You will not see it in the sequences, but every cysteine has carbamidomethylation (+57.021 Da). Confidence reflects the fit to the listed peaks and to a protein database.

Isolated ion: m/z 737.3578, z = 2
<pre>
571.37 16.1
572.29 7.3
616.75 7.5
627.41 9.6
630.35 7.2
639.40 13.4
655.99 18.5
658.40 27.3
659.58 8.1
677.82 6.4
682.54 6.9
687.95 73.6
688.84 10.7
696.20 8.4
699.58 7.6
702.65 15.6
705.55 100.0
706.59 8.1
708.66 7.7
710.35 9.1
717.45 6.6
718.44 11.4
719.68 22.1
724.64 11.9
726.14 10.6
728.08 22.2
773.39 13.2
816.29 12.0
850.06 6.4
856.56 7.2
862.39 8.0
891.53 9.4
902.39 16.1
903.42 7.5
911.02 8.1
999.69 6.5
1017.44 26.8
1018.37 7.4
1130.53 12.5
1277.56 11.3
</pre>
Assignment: VPM(ox)IDEDSPLGER
How sure: 99%
Other candidates: n/a
Modified residues: oxidation on M3
Chemical formula: C61H100N16O24S
Error: +13.1 ppm
Share of listed intensity explained: 43%
Backbone bonds with an ion: 8 of 12
Precursor neutral mass: 1472.701 Da
Order not shown by the fragments: P9-R13
Fragment matches: 571.37 is y5, 572.29 is b5, 630.35 is y11-H2O^2, 639.40 is y11^2, 658.40 is y6, 659.58 is y6 isotope, 687.95 is y12^2, 773.39 is y7, 816.29 is b7, 902.39 is y8, 903.42 is b8, 1017.44 is y9, 1018.37 is y9 isotope, 1130.53 is y10, 1277.56 is y11

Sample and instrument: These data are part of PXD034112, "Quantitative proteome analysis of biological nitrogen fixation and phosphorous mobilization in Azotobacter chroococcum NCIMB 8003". Label-free quantitative proteomics of the free-living diazotroph Azotobacter chroococcum grown under nitrogen-fixing (diazotrophic) and/or phosphorus-mobilizing conditions. Cells were sampled at matched growth and consumption rates to compare proteome changes between conditions. The dataset was later reanalysed to test how statistical methods affect functional enrichment. Recorded for this sample: organism: Azotobacter chroococcum; strain: NCIMB 8003; material: cells. Proteins were digested with trypsin. Fragmentation was carried out by CID, with Orbitrap Fusion as the instrument. Expect fragment mass errors of up to 0.5 m/z.